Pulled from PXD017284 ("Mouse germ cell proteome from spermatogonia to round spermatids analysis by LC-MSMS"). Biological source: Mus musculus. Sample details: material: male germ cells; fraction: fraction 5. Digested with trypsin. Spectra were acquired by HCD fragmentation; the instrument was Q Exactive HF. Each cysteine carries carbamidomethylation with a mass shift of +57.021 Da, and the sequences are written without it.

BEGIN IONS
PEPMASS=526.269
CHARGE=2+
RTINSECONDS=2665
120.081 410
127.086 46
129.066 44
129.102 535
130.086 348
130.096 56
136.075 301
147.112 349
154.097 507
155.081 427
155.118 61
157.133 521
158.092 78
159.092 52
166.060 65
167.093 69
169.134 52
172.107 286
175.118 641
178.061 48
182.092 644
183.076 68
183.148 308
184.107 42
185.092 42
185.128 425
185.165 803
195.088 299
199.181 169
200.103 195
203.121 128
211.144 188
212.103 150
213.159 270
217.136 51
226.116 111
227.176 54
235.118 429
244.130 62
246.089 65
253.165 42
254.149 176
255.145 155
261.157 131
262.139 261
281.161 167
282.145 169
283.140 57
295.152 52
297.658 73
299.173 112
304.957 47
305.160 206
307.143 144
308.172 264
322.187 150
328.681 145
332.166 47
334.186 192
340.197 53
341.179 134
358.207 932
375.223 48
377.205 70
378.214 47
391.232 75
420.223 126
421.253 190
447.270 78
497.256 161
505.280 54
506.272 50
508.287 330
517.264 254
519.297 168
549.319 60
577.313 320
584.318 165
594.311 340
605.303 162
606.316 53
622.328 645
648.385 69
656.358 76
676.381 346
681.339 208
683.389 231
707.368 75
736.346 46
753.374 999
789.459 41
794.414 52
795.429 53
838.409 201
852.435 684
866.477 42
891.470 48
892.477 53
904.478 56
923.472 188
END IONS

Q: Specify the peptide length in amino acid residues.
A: 9 residues long.

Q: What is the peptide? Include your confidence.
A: QAVMNSVFR (confident, 99%)

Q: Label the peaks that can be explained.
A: 753.37 [y6], 852.44 [y7], 622.33 [y5], 182.09 [b2-H2O], 175.12 [y1], 120.08 [immonium F], 508.29 [y4], 172.11 [a2], 517.26 [parent-H2O²⁺], 305.16 [y2-NH3], 200.10 [b2], 421.25 [y3], 923.47 [y8], 282.15 [b3-NH3], 281.16 [b3-H2O], 605.30 [y5-NH3], 322.19 [y2], 299.17 [b3], 158.09 [y1-NH3], 183.08 [b2-NH3], 736.35 [y6-NH3]
Likely also present: GHLLYVPLSPGQHR, charge 3, m/z 525.29; its peaks: 195.09 [b2], 308.17 [b3], 497.26 [y4], 584.32 [b5], 594.31 [y5], 681.34 [y6], 683.39 [b6]